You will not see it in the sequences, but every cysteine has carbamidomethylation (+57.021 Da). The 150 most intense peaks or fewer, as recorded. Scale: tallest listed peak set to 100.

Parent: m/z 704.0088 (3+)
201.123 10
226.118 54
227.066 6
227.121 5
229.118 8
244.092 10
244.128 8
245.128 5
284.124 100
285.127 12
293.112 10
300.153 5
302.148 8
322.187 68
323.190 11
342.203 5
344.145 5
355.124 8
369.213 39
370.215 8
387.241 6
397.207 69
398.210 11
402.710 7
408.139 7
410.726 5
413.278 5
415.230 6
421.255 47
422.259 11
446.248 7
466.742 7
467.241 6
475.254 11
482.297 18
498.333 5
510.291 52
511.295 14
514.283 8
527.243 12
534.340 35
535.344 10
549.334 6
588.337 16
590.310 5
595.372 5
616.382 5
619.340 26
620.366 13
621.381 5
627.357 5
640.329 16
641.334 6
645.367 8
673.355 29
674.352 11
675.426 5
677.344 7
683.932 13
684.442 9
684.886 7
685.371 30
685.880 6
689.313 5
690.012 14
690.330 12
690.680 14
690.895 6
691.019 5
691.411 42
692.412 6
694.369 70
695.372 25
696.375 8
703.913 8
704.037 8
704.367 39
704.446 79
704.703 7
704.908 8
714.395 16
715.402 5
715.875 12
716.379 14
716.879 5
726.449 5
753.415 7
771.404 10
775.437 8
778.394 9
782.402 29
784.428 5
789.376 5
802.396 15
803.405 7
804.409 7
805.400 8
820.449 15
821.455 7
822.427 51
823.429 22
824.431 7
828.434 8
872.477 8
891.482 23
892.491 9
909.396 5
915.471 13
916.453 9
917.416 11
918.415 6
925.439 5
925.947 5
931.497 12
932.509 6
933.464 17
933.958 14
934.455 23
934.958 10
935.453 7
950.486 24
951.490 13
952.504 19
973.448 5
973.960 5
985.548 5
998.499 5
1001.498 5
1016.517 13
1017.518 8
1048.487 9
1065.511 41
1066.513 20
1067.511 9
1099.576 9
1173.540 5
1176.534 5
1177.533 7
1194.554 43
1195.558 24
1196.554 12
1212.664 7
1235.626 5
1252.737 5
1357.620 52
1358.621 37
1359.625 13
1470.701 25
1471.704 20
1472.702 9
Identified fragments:
- y2 +FR, 322.187
- y3 +V, 421.255
- y4 +L, 534.340
- y5 +C, 694.369
- y6 +Q, 822.427
- y7 +Q, 950.486
- y8 +D, 1065.511
- y9 +E, 1194.554
- y10 +Y, 1357.620
- y11 +L, 1470.701
- b2 +[Carbamyl]-SL, 244.128
- b5 +PAD, 527.243
- b6 +I, 640.329
- b7 +L, 753.415
- y5-17, 677.344
- y6-17, 805.400
- y7-17, 933.464
- y8-17, 1048.487
- y9-18, 1176.534
- y9-17, 1177.533
- y15-17^2+, 925.439
- b2-18, 226.118
- internal-PAD, 284.124
- internal-ADI, 300.153
- internal-DIL, 342.203
- internal-LPAD, 397.207
- internal-YED, 408.139
- internal-PADIL, 510.291
- internal-PADILY, 673.355
- b2-18 isotope, 227.121
- internal-PAD isotope, 285.127
- y2 isotope, 323.190
- internal-LPAD isotope, 398.210
- y3 isotope, 422.259
- internal-PADIL isotope, 511.295
- y4 isotope, 535.344
- b6 isotope, 641.334
- y5 isotope, 695.372
- y5 2nd isotope, 696.375
- y6 isotope, 823.429
- y6 2nd isotope, 824.431
- y15-17^2+ isotope, 925.947
- y7 isotope, 951.490
- y8 isotope, 1066.513
- y8 2nd isotope, 1067.511
- y9 isotope, 1195.558
- y9 2nd isotope, 1196.554
- y10 isotope, 1358.621
- y10 2nd isotope, 1359.625
- y11 isotope, 1471.704
- y11 2nd isotope, 1472.702
Likeliest peptide: [Carbamyl]-SLPADILYEDQQCLVFR [secure]
Elemental formula: C93H144N24O30S
Calculated mass: 2109.0201 Da
Precursor mass error: -7.3 ppm
Organism: Homo sapiens
Precursor neutral mass: 2109.005 Da

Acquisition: The sample was obtained from Homo sapiens. Experimental condition: strain: BT-474; material: cultured breast cancer cells; extract: full proteome, hydrophilic strong anion exchange fractionation; fraction: 17. The protein sample was treated with trypsin for digestion. The technique used to fragment the peptides was HCD.